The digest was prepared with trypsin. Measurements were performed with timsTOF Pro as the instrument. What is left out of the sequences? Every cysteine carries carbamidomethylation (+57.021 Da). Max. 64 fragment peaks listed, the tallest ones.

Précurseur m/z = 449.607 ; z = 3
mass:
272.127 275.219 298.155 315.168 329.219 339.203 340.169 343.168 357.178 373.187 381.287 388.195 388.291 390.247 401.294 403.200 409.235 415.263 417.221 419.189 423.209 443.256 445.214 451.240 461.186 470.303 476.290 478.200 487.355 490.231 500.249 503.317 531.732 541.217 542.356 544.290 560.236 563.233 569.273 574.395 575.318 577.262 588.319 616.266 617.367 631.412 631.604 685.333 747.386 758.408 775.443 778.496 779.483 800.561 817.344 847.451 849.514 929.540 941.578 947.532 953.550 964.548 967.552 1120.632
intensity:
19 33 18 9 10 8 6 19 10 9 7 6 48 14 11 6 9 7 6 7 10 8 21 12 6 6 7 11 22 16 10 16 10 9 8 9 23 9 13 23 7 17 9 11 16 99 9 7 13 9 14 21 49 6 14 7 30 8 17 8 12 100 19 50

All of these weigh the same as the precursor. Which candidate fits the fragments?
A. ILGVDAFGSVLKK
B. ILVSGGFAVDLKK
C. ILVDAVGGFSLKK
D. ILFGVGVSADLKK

ILGVDAFGSVLKK, listed as A. Matches among the b and y ions: 9 for A, 5 for B, 3 for C and 5 for D.

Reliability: confident, 99%
Annotation: 388.29: y3 | 487.36: y4 | 574.40: y5 | 617.37: y12²⁺ | 631.41: y6 | 778.50: y7 | 849.51: y8 | 947.53: y9-NH3 | 964.55: y9 | 1120.63: y11